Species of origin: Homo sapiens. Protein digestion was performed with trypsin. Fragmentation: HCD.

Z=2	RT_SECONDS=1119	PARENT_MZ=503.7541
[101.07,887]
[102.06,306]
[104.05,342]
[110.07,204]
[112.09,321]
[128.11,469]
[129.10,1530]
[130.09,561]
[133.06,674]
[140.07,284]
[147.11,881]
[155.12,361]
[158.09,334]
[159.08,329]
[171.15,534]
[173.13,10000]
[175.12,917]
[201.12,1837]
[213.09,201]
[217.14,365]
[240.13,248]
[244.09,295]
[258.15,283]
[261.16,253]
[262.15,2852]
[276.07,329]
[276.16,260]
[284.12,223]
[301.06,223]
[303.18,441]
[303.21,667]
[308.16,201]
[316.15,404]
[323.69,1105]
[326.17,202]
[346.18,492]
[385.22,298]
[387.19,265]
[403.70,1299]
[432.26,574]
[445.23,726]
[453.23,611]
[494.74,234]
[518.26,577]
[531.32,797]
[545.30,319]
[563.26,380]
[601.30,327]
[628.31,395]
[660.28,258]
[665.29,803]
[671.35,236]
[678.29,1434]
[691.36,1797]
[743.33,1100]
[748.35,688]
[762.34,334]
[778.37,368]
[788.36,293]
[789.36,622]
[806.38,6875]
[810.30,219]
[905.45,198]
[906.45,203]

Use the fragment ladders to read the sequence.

From precursor m/z 503.7541 and charge 2+, the neutral mass comes to 1005.494 Da.

In the y series, reading runs from the C-terminus and begins at water plus a proton (19.018):
y1 147.11: +128.09 = K
y2 303.21: +156.10 = R
y3 432.26: +129.05 = E
y4 531.32: +99.06 = V
y5 691.36: +160.04 = C(+57.02)
y6 806.38: +115.02 = D
y7 905.45: +99.07 = V
Whole peptide (MH+) minus the last y ion: 101.05 = T

b series, reading in from the N-terminus, initial value a proton (1.007):
b2 201.12: +200.11 = perhaps L/I + S, or T + V (order unknown)
b3 316.15: +115.03 = D

So the match is TVDC[Carbamidomethyl]VERK, and its mass works out to 1005.491 Da.

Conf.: almost certain, 99%
Peak assignments: 173.13 [a2], 806.38 [y6], 201.12 [b2], 691.36 [y5], 129.10 [y1-18], 403.70 [y6^2+], 147.11 [y1], 531.32 [y4], 303.21 [y2], 789.36 [y6-17], 453.23 [y7^2+], 432.26 [y3], 130.09 [y1-17], 346.18 [y5^2+], 316.15 [b3], 276.07 [internal DC[Carbamidomethyl]], 112.09 [imm(R-17)], 102.06 [imm(E)], 385.22 [internal VER], 494.74 [precursor-18^2+], 906.45 [y7 iso1], 905.45 [y7]